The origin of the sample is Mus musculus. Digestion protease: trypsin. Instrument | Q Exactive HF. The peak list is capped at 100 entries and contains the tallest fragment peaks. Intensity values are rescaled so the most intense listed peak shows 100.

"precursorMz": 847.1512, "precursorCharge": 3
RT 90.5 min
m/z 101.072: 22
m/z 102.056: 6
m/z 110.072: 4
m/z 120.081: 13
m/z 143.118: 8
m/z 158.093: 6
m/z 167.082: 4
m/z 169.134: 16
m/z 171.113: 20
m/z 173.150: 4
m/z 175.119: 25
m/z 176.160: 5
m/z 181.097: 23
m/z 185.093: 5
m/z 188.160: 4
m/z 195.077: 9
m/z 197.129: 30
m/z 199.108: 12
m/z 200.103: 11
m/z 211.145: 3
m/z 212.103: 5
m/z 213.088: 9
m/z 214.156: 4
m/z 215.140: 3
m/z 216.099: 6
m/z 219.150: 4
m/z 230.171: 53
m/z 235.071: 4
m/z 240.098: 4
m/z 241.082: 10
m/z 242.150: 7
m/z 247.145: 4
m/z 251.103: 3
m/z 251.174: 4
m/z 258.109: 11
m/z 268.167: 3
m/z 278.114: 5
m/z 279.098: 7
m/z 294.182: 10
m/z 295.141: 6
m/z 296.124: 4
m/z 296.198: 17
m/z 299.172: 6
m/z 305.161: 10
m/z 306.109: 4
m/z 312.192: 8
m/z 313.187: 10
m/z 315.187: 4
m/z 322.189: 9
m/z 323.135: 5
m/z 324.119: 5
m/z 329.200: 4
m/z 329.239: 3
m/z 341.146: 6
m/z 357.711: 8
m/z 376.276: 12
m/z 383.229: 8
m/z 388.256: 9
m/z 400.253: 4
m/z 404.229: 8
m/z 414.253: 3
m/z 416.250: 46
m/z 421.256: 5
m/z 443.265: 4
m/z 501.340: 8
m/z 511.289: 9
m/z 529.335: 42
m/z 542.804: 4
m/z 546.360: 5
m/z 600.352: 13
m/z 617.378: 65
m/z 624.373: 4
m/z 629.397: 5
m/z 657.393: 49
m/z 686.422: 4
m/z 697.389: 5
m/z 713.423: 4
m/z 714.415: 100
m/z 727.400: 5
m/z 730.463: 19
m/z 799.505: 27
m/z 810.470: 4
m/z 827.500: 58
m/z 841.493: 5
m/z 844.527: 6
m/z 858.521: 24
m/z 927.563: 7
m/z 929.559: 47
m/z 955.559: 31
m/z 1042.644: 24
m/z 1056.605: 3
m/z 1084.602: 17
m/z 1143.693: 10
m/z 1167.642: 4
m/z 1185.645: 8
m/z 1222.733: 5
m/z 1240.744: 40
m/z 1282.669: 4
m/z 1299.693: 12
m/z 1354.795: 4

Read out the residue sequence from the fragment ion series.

Precursor at m/z 847.1512 and 3+, hence neutral mass 2538.432 Da.

y ions, from the C-terminus, starting at water plus a proton (19.018):
y1 175.119: +156.101 = R
y2 322.189: +147.070 = F
y3 421.256: +99.067 = V
y5 617.378: +196.122 = possibly P + V (order not shown)
y6 730.463: +113.085 = L/I
y7 858.521: +128.058 = Q
y8 929.559: +71.038 = A
y9 1042.644: +113.085 = L/I
y10 1143.693: +101.049 = T
y11 1240.744: +97.051 = P
y12 1354.795: +114.051 = N
MH+ minus the last y ion: 1184.64 = a gap that this step does not resolve

b fragments, read from the N-terminus, starting with one proton (1.007):
b1 416.250: +415.243 = W with the terminal +229.16
b2 529.335: +113.085 = L/I
b3 657.393: +128.058 = Q
b4 714.415: +57.022 = G
b5 827.500: +113.085 = L/I
b6 955.559: +128.059 = Q
b7 1084.602: +129.043 = E
b8 1185.645: +101.043 = T
b9 1299.693: +114.048 = N

Together the steps give [+229.1629]-WLQGLQETNPTLAQL[196.122 Da]VFR, with each open stretch written as its mass. Mass does not tell L from I, so L stands for either.

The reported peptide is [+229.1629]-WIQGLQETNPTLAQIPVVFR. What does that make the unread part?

- PV: calculated 196.121, observed 196.122
Calculated mass 2538.416 Da; observed 2538.432 Da.

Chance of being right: 99%
Marked peaks: immonium Q 101.072, immonium E 102.056, immonium F 120.081, internal GL-28 143.118, y1-17 158.093, internal PV-28 169.134, internal GL 171.113, y1 175.119, internal PT-18 181.097, internal PV 197.129, internal PT 199.108, internal AQ 200.103, internal IP 211.145, internal NP 212.103, internal IQ-28 214.156, internal TL 215.140, internal TN 216.099, internal VF-28 219.150, tag ion 230.171, internal QE-18 240.098, internal IQ 242.150, internal VF 247.145, internal QE 258.109, internal PTL-18 294.182, internal PVV 296.198, internal IQG 299.172, y2-17 305.161, internal PTL 312.192, internal LAQ 313.187, y2 322.189, internal PTLA 383.229, a1 388.256, y3-17 404.229, b1 416.250, y3 421.256, internal PVVF 443.265, a2 501.340, internal PTLAQ 511.289, b2 529.335, y5-17 600.352, y5 617.378, internal PTLAQI 624.373, a3 629.397, b3 657.393, a4 686.422, b4-17 697.389, b4 714.415, y6 730.463, a5 799.505, b5-17 810.470, b5 827.500, y7-17 841.493, y7 858.521, a6 927.563, y8 929.559, b6 955.559, y9 1042.644, a7 1056.605, b7 1084.602, y10 1143.693, b8-18 1167.642, b8 1185.645, y11-18 1222.733, y11 1240.744, b9-17 1282.669, b9 1299.693, y12 1354.795